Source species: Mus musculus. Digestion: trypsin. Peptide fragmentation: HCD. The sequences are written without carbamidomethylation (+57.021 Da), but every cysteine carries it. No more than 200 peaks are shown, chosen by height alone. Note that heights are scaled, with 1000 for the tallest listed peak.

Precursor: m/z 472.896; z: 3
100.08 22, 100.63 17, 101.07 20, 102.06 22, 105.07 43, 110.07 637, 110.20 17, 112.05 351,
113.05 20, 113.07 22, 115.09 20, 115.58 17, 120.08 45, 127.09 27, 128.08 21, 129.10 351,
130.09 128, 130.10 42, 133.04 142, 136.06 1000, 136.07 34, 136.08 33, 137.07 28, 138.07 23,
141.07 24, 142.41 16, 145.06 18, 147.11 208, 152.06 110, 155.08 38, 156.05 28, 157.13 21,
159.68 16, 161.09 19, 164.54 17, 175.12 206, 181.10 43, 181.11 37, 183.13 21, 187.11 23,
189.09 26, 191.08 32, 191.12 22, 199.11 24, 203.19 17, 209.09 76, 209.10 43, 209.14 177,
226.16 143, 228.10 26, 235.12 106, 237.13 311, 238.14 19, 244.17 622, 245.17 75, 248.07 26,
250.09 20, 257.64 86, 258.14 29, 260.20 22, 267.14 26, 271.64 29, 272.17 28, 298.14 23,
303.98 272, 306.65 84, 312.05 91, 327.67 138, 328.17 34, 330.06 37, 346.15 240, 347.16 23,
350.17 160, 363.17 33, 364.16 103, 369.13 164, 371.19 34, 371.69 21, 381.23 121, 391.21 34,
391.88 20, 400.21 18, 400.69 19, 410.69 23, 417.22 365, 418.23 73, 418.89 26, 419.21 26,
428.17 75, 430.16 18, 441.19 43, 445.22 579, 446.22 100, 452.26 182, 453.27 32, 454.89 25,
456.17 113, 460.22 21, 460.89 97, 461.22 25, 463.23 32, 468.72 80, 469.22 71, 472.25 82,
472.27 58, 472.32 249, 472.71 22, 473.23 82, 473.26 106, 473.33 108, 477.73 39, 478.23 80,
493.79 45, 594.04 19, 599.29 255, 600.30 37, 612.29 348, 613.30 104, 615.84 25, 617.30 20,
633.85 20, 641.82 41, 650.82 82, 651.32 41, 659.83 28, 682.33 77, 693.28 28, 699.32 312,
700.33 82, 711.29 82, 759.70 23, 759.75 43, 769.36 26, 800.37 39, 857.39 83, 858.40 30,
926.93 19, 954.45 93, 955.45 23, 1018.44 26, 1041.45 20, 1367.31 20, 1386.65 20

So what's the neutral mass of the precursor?
By the relation M = (m/z − 1.00728) × 3, M is 1415.666 Da.

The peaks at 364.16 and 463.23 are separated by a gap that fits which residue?
The two peaks differ by 99.07; this matches valine (V), residue mass 99.07.

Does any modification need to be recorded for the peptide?
No reportable modification.

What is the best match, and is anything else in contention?
EPHVPGTSCAHPK
Confidence: very high, 99%

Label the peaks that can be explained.
a1	102.06
Imm-H	110.07
internal-PG-CO	127.09
y1-H2O	129.10
y1-NH3	130.09
Imm-C(cam)	133.04
y1	147.11
internal-PG	155.08
internal-TS-CO	161.09
internal-AH-CO	181.11
internal-TS	189.09
y3++	191.12
a2	199.11
b2-H2O	209.09
internal-AH	209.10
internal-HV-CO	209.14
y2-H2O	226.16
internal-PH	235.12
internal-HV	237.13
internal-HV isotope	238.14
y2	244.17
y2 isotope	245.17
internal-SC	248.07
b5-H2O++	271.64
y5-NH3++	298.14
y5++	306.65
b3-H2O	346.15
b3-H2O isotope	347.16
y6++	350.17
b3	364.16
internal-CAH	369.13
y3	381.23
internal-HVPG	391.21
y7++	400.69
b4-H2O	445.22
b4-H2O isotope	446.22
y4	452.26
y4 isotope	453.27
internal-SCAH	456.17
b4	463.23
y9-H2O++	468.72
y9-H2O++ isotope	469.22
y9++	477.73
b6-H2O	599.29
b6-H2O isotope	600.30
y5	612.29
y5 isotope	613.30
b6	617.30
y6	699.32
y6 isotope	700.33
y7	800.37
y8	857.39
y8 isotope	858.40
y9	954.45
y9 isotope	955.45
b10-H2O	1018.44

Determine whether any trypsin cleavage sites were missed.
Zero.

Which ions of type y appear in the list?
y1, y2, y3, y4, y5, y6, y7, y8 and y9.

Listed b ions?
b3, b4 and b6.